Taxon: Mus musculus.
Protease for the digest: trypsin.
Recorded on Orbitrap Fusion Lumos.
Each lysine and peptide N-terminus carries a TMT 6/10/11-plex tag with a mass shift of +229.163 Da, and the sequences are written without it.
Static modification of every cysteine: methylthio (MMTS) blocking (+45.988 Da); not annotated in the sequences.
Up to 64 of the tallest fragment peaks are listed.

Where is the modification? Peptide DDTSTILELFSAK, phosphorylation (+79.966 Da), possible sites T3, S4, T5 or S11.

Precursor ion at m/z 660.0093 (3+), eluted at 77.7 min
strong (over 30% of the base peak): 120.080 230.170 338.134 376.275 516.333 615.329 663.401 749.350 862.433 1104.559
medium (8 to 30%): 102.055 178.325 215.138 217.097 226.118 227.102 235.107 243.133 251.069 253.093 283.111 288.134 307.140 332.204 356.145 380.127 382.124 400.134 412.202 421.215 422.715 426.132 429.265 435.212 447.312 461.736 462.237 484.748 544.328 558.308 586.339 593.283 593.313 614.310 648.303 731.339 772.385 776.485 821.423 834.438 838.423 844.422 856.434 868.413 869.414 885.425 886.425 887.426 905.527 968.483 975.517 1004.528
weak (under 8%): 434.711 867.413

S11 is the site: DDTSTILELFS(ph)AK. Ion evidence (b5 at 749.350, b6 at 862.433 and b8 at 1104.559) fits S11, not T5. Evidence: b5 at 749.350, b6 at 862.433 and b8 at 1104.559. Fits S11. Does not fit S4. Fits S11, not T3: b5 at 749.350, b6 at 862.433 and b8 at 1104.559.

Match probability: 0.99
Explained peaks: imm(E) (102.055), imm(F) (120.080), int TI (215.138), intact tag (230.170), int LE (243.133), y4-H3PO4^2+ (332.204), y1 (376.275), y2 (447.312), y3-H3PO4 (516.333), y3 (614.310), b4 (648.303), y4-H3PO4 (663.401), b5-H2O (731.339), b5 (749.350), y5-H3PO4 (776.485), a6 (834.438), b6-H2O (844.422), b6 (862.433), y6-H3PO4 (905.527), b7 (975.517), b8 (1104.559)